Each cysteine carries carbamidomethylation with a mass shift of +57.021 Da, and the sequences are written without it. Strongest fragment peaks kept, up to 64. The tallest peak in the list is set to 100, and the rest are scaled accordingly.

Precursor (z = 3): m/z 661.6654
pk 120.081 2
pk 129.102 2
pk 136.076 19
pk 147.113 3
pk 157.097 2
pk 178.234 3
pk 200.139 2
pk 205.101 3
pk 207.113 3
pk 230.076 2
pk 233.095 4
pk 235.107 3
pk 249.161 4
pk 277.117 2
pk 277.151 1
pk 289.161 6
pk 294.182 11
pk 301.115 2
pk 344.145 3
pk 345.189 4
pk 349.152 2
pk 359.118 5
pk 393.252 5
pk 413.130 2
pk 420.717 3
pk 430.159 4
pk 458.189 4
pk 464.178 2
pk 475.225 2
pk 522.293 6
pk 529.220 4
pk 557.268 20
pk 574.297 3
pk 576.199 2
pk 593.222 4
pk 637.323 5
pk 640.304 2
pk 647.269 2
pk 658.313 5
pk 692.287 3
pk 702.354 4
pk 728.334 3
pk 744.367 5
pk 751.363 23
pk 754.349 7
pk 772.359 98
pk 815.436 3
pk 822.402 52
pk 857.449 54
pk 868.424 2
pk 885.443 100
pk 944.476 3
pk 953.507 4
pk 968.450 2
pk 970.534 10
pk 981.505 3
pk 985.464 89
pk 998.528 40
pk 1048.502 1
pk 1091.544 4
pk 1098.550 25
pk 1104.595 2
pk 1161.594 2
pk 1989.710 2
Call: TSRPN[Deamidated]TNILYANDEVFK, probability 98%
Mods: deamidation on N5
Calculated monoisotopic mass: 1981.9745 Da
Error: -0.1 ppm
Matched intensity: 89%
Backbone bonds with an ion: 13 of 16
Taxon: Trichoplusia ni
Order not shown by the fragments: T1-R3, P4-N5
Ions assigned: 885.443: b8; 772.359: b7; 985.464: y8; 857.449: a8; 822.402: y7; 998.528: b9; 1098.550: y9; 751.363: y6; 557.268: b5; 136.076: Imm-Y; 294.182: y2; 970.534: a9; 754.349: b7-18; 522.293: y4; 393.252: y3; 744.367: a7; 658.313: b6; 359.118: int NDE; 637.323: y5; 430.159: int ANDE; 345.189: b3; 458.189: int NDEV; 147.113: y1; 344.145: int DEV; 207.113: int YA-28; 981.505: b9-17; 235.107: int YA; 301.115: int AND; 464.178: int YAND; 230.076: int ND; 129.102: y1-18; 868.424: b8-17; 1161.594: b10; 349.152: int YAN; 120.081: Imm-F; 640.304: b6-18

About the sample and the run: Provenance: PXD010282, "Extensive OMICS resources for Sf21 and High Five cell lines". The study's record names Spodoptera frugiperda and Trichoplusia ni. Digestion protease: trypsin. These are deconvoluted peaks, so an ion of higher charge, the precursor included, can appear at its 1+ m/z.